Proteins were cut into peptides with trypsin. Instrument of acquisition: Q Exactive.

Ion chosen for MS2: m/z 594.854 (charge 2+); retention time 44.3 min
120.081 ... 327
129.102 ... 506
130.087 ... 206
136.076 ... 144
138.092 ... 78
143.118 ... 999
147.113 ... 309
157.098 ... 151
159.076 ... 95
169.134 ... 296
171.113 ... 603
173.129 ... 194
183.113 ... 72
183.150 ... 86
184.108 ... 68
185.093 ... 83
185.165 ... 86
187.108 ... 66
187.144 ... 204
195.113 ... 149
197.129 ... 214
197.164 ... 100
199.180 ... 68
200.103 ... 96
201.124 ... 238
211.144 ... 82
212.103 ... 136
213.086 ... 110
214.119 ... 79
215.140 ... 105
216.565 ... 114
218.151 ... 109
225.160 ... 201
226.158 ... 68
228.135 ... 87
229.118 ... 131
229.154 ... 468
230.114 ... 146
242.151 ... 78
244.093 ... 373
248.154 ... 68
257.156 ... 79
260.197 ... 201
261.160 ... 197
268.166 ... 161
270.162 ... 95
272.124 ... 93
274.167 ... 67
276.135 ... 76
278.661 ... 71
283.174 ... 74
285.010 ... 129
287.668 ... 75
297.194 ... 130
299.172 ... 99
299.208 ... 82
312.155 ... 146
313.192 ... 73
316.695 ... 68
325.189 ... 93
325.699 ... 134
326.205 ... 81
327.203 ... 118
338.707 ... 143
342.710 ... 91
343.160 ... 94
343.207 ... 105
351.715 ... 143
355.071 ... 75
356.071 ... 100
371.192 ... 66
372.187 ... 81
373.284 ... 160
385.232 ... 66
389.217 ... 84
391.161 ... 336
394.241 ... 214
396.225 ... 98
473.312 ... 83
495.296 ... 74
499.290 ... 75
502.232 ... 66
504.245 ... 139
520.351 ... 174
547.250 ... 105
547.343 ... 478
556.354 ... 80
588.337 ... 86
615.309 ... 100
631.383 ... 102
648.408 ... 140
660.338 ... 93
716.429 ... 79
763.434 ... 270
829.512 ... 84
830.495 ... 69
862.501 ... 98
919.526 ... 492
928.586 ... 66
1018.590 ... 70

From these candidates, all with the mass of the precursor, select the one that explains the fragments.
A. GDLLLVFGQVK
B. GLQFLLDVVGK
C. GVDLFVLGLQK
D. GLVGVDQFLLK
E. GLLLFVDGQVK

D.

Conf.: firm
Fragment matches:
- imm(F), 120.081
- y1-H2O, 129.102
- y1-NH3, 130.087
- a2, 143.118
- y1, 147.113
- b2, 171.113
- y2, 260.197
- int. GVD, 272.124
- a4, 299.208
- b4, 327.203
- int. VDQ, 343.160
- int. VGVD, 371.192
- y3, 373.284
- int. QFL, 389.217
- int. DQF, 391.161
- int. DQFL, 504.245
- y4, 520.351
- y5-NH3, 631.383
- y5, 648.408
- y6, 763.434
- y7, 862.501
- y8, 919.526
- y9, 1018.590